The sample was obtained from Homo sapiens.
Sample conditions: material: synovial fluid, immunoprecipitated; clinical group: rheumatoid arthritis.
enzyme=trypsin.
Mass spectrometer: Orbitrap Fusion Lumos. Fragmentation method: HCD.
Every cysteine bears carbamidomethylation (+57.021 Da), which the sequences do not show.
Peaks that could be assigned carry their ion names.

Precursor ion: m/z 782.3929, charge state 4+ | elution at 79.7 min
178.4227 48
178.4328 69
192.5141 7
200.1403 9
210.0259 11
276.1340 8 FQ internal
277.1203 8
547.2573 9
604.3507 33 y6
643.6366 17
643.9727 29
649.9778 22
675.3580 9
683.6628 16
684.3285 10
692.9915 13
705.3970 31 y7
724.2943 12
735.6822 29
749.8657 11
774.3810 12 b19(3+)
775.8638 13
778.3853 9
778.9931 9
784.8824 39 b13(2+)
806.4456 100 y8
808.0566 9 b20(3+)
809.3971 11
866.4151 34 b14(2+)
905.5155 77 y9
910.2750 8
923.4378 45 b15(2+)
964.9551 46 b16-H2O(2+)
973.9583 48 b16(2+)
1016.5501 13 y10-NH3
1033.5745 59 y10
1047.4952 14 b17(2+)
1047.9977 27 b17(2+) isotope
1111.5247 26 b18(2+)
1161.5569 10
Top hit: ERAQKVVTFCDYAYNTFQVTTGGMVLK (90%)
Modifications: only the fixed ones
Elemental formula: C139H216N36O42S2
Mass error: +3.5 ppm
Intensity explained: 62%
Bond coverage: 9 of 26
Protein: Complement C1q subcomponent subunit B (C1QB, P02746)
Location: 189-215